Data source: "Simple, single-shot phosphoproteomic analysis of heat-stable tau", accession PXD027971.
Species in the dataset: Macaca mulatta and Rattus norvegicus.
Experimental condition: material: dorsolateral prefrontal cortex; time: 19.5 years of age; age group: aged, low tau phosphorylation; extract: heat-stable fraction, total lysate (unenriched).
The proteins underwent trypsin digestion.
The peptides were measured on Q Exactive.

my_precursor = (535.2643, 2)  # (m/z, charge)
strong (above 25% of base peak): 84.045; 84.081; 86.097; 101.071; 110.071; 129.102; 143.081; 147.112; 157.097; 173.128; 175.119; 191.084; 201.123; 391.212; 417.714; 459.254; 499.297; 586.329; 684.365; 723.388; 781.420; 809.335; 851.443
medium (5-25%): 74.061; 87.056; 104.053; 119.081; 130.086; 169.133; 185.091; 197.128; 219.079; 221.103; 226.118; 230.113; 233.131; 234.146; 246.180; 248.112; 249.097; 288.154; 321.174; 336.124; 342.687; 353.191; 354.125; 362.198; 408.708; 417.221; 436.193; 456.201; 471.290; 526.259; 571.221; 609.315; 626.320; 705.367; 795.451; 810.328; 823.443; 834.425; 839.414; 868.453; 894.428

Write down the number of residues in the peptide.
9 residues long.

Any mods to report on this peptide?
Negative.

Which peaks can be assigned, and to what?
175.119: y1+, 499.297: y4+, 586.329: y5+, 723.388: y6+, 362.198: y6++, 851.443: y7+, 219.079: b2+, 353.191: y6-H2O++, 834.425: y7-NH3+, 417.221: y7-H2O++, 417.714: y7-NH3++, 191.084: a2+, 526.259: precursor-H2O++, 436.193: internal-HSPN, 84.045: Q-NH3 immonium, 86.097: L/I immonium, 87.056: N immonium, 101.071: Q immonium, 104.053: M immonium, 110.071: H immonium

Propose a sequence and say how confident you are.
SMQHSPNLR - 0.99

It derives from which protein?
Nebulette (NEBL, F7CGV7, Macaca mulatta), residues 949 to 957; the same sequence is also encoded elsewhere (other genes: 1).

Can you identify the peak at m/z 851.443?
Peak m/z 851.443 -> y7+: the last 7 residues (QHSPNLR), charge 1+.

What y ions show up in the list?
y1, y4, y5, y6 and y7.